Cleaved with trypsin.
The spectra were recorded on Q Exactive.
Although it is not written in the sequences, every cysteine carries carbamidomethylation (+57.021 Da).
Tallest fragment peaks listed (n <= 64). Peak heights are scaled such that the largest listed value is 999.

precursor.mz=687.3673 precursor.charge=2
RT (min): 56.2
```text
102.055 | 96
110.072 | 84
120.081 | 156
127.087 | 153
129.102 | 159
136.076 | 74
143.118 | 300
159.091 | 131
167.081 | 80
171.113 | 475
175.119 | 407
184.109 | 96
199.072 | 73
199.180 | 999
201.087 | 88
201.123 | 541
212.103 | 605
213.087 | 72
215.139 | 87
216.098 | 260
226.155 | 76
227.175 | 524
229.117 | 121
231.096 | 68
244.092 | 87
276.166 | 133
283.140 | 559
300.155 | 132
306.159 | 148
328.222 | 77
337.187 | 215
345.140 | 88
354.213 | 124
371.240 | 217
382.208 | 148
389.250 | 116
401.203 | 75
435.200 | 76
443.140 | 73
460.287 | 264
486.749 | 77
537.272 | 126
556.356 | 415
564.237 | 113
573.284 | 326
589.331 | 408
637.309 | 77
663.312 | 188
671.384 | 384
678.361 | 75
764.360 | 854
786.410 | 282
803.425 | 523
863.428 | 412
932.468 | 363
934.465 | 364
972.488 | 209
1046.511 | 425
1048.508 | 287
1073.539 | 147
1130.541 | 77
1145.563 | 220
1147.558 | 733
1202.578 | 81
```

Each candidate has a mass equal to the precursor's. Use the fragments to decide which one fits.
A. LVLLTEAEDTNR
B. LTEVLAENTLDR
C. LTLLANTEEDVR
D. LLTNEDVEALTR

D

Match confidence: very strong, 99%
Matched peaks:
199.180 → a_2
1147.558 → y_10
227.175 → b_2
803.425 → y_7
1046.511 → y_9
589.331 → y_5
175.119 → y_1
932.468 → y_8
460.287 → y_4
371.240 → y_3-H2O
276.166 → y_2
300.155 → internal VEA
389.250 → y_3
102.055 → immonium E
345.140 → internal TNE
1130.541 → y_10-NH3
328.222 → b_3
678.361 → p-H2O++